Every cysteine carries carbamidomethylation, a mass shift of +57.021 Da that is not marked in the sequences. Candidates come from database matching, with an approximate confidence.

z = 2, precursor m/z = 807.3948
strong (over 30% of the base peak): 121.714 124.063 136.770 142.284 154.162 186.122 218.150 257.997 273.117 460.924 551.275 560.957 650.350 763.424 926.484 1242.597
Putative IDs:
1. SANVDNSYIVFGEAK	very strong
Chemical formula: C71H108N18O25 | Calculated mass: 1612.7733 Da | Precursor mass error: +1.1 ppm | Explained intensity: 58% | Bonds covered: 7 of 14 | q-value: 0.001 | Species: Paramecium tetraurelia | Measured neutral mass: 1612.775 Da | Order not shown by the fragments: S1-N3, D5-S7, F11-E13, A14-K15
Labelled peaks: y11+ 1242.597, y5+ 551.275, b3+ 273.117, y7+ 763.424, y8+ 926.484, y6+ 650.350, y2+ 218.150

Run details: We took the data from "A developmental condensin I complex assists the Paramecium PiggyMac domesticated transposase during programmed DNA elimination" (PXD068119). The sample was prepared from Paramecium tetraurelia. Proteins were digested with trypsin. Data were collected on timsTOF Pro 2.